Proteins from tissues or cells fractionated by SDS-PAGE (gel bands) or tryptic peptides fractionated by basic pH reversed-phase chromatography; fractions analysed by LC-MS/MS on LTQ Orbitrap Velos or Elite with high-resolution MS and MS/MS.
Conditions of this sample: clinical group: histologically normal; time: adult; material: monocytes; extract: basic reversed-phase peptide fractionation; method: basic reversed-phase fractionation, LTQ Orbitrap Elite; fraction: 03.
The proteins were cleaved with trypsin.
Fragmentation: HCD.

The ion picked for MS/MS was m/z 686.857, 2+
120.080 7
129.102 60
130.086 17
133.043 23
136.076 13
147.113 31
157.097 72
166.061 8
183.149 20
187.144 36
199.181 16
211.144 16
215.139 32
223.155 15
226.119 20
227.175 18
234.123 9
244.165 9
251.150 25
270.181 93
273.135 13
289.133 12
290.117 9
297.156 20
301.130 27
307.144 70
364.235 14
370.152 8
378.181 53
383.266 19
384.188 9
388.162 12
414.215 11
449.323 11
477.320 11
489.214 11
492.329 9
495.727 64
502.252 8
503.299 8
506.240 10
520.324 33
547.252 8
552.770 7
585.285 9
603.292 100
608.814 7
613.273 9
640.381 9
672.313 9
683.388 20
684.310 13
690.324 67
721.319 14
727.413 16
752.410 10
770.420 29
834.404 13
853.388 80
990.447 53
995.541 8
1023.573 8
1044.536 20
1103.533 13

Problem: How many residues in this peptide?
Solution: Length: 11 residues.

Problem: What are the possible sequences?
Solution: [Carbamyl]-LLLHYSPQAC[Carbamidomethyl]K
Chance of being right: 0.99

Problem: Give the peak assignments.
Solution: 147.113 = y1+ +K, 307.144 = y2+ +C[Carbamidomethyl], 378.181 = y3+ +A, 506.240 = y4+ +Q, 603.292 = y5+ +P, 690.324 = y6+ +S, 853.388 = y7+ +Y, 990.447 = y8+ +H, 495.727 = y8++, 1103.533 = y9+ +L, 608.814 = y10++ +L, 157.097 = b1+ +[Carbamyl]-L, 270.181 = b2+ +L, 383.266 = b3+ +L, 520.324 = b4+ +H, 683.388 = b5+ +Y, 770.420 = b6+ +S, 130.086 = y1-NH3+, 289.133 = y2-H2O+, 290.117 = y2-NH3+, 489.214 = y4-NH3+, 672.313 = y6-H2O+, 752.410 = b6-H2O+, 129.102 = a1+, 492.329 = a4+, 199.181 = internal LL-CO, 223.155 = internal LH-CO, 226.119 = internal PQ, 227.175 = internal LL, 251.150 = internal LH, 273.135 = internal HY-CO, 297.156 = internal PQA, 301.130 = internal HY, 364.235 = internal LLH, 370.152 = internal HYS-H2O, 384.188 = internal SPQA, 388.162 = internal HYS, 414.215 = internal LHY, 133.043 = imm(C(cam)), 136.076 = imm(Y)

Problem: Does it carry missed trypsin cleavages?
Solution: Missed cleavages: none.